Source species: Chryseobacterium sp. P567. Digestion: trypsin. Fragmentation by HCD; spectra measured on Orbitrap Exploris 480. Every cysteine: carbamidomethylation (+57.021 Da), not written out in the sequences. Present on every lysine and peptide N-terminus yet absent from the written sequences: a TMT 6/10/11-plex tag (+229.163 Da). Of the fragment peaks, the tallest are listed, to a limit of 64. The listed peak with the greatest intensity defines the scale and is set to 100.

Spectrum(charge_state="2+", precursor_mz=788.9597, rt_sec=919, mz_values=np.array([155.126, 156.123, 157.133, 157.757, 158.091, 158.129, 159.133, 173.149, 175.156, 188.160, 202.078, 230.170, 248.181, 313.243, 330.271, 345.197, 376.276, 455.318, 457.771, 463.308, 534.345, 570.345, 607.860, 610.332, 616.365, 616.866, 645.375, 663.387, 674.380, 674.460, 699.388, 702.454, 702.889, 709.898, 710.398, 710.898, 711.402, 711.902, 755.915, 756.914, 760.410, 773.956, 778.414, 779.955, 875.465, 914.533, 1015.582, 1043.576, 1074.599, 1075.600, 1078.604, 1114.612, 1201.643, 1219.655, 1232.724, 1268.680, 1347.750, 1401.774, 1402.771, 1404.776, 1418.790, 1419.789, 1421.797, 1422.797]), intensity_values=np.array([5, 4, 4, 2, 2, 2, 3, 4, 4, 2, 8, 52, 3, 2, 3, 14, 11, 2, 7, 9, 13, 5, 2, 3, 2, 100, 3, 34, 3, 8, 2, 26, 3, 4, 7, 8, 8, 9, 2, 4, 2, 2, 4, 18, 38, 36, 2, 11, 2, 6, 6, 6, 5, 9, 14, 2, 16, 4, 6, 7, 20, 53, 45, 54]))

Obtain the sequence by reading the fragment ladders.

Precursor (2+) at m/z 788.9597: neutral mass 1575.905 Da.

y-ion ladder, read starting at the C-terminus, from H2O plus a proton (19.018):
y1 376.276: +357.258 = K(+229.16)
y2 463.308: +87.032 = S
y3 534.345: +71.037 = A
y4 663.387: +129.042 = E
y5 778.414: +115.027 = D
y6 875.465: +97.051 = P
y7 1232.724: +357.259 = K(+229.16)
The whole peptide (MH+) lies 344.19 above the last y ion, matching D with the terminal +229.16

b series from the N-terminal end, starting value H+ (1.007):
b1 345.197: +344.190 = D with the terminal +229.16
b2 702.454: +357.257 = K(+229.16)
b4 914.533: +212.079 = a gap consistent with D + P
b5 1043.576: +129.043 = E
b6 1114.612: +71.036 = A
b7 1201.643: +87.031 = S
The whole peptide (MH+ - H2O) lies 357.26 above the last b ion, matching K(+229.16)

Assigned peptide DKPDEASK, theoretical mass 1575.908 Da.

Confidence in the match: secure, 99%
Peak assignments: y7++ at 616.866 | whole tag at 230.170 | y6 at 875.465 | b4 at 914.533 | y4 at 663.387 | b2 at 702.454 | precursor-H2O++ at 779.955 | y7 at 1232.724 | b1 at 345.197 | y3 at 534.345 | b5 at 1043.576 | y1 at 376.276 | y2 at 463.308 | a2 at 674.460 | b4++ at 457.771 | b6 at 1114.612 | b7 at 1201.643 | internal KPD at 570.345 | y5 at 778.414 | y4-H2O at 645.375 | internal KP at 455.318 | internal KPDE at 699.388 | y5-H2O at 760.410 | a5 at 1015.582 | y7-H2O++ at 607.860